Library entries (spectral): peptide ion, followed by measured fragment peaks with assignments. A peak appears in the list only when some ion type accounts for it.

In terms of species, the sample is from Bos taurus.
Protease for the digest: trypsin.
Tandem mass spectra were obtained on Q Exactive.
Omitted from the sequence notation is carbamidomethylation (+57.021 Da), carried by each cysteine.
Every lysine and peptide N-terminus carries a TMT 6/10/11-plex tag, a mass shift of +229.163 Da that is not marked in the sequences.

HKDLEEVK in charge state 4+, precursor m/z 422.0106
* 102.055: 216 Imm-E
* 110.072: 102 Imm-H
* 184.118: 163 b1(2+)
* 230.170: 421 cleaved tag
* 280.509: 370 b3(3+)
* 362.747: 81 b2(2+)
* 376.275: 927 y1
* 420.260: 999 b3(2+)
* 475.344: 227 y2
* 476.803: 191 b4(2+)
* 541.324: 252 b5(2+)
* 586.375: 47 y3-H2O
* 604.386: 103 y3
* 605.845: 140 b6(2+)
How sure: secure

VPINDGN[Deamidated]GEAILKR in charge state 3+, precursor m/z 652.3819
* 175.119: 201 y1
* 183.149: 210 int. PI-CO
* 211.144: 66 int. PI
* 230.078: 32 int. ND
* 230.170: 999 cleaved tag
* 301.244: 378 a1
* 325.187: 37 int. PIN
* 329.239: 449 b1
* 415.294: 93 y5(2+)
* 440.213: 38 int. PIND
* 508.327: 482 y7(2+)
* 515.349: 33 y2-NH3
* 539.375: 43 b3
* 565.839: 34 y8(2+)
* 594.350: 212 y9(2+)
* 628.435: 47 y3-NH3
* 708.886: 63 y11(2+)
* 765.425: 30 y12(2+)
* 768.445: 68 b5
* 805.445: 37 y13-NH3(2+)
* 813.954: 341 y13(2+)
* 940.495: 56 b7
* 1015.650: 72 y7
* 1187.693: 34 y9
How sure: secure